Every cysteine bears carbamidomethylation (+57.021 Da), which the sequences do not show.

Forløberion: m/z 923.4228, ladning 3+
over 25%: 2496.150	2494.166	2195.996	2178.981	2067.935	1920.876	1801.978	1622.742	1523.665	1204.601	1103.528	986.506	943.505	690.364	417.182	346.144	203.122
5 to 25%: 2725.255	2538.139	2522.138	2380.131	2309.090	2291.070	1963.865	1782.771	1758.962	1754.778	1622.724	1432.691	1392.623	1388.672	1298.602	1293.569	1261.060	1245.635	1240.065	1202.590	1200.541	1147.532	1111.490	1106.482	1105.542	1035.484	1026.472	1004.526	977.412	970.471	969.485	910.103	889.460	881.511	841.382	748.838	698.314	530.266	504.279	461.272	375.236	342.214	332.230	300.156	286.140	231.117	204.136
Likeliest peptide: MVDALQFHEEHGEVCPAQWEK[Carbamyl]GK (prob. 85%); or anything else (prob. 15%)
Modified residues: carbamylation on K21; Elemental formula: C120H178N34O38S2; Theoretical neutral mass: 2767.2483 Da; Share of listed intensity explained: 42%; Bond coverage: 14 of 22
Fragment ions:
204.136  y2
375.236  y3
504.279  y4
690.364  y5
889.460  y7
986.506  y8
1963.865  y16
2538.139  y21
231.117  b2
346.144  b3
417.182  b4
530.266  b5
1200.541  b10
1523.665  b13
1622.724  b14
1782.771  b15
969.485  y8-NH3
1111.490  y18-NH3²⁺
1261.060  y21-NH3²⁺
203.122  a2
1754.778  a15
286.140  internal VDA
300.156  internal DAL

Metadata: The material is from Enterobacter cloacae. Conditions of this sample: strain: ATCC 23355; material: cell lysate; extract: streptavidin enrichment of click-labelled proteins. The proteins had been digested by trypsin. For these measurements the instrument was Q Exactive Plus. Charge deconvolution was applied to those fragments whose charge was readable.